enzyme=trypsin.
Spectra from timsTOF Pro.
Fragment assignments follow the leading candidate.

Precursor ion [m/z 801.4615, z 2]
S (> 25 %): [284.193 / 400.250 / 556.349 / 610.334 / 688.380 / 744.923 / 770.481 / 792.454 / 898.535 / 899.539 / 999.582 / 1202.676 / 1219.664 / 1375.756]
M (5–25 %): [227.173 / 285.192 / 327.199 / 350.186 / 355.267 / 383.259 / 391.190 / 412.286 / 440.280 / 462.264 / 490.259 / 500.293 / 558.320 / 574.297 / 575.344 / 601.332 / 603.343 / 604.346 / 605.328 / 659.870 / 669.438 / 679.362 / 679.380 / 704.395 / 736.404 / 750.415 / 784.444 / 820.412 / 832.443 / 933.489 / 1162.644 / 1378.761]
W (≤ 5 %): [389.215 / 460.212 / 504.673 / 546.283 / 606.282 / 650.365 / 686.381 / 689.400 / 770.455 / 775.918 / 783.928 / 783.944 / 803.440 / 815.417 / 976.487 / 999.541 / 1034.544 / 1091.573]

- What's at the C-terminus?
  Lysine [K].

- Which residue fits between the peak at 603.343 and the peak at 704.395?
  Difference 101.052, in line with threonine (T) (residue mass 101.048).

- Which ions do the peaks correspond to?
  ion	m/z
y(13)(2+)	688.38
y(11)	1219.66
y(9)	999.58
y(14)(2+)	744.92
y(7)	770.48
y(4)	400.25
y(11)(2+)	610.33
y(8) M+1	899.54
y(5)	556.35
y(8)	898.54
b(11)	1202.68
p-H2O(2+)	792.45
b(3)	284.19
y(13)	1375.76
y(12)(2+)	659.87
a(4)	355.27
a(6)	575.34
y(10)	1162.64
y(6)	669.44
b(4)	383.26
y(13)-H2O(2+)	679.38
y(9)(2+)	500.29
b(7)	704.40
IGVG internal	327.20
b(5)	440.28
b(6)	603.34
b(9)	933.49
a(5)	412.29
b(8)	832.44
b(2)	227.17
y(14)-NH3(2+)	736.40
y(11)-H2O(2+)	601.33
b(12)(2+)	650.37
b(7)-H2O	686.38
b(8)-NH3	815.42

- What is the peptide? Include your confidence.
  * LIGVGYTQTLRPGVK - 0.99

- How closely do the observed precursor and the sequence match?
  The error is -13.5 ppm relative to the theoretical m/z of 801.4723.

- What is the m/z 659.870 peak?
  Peak at m/z 659.870, assigned y(12)(2+): the last 12 residues (VGYTQTLRPGVK), charge 2+.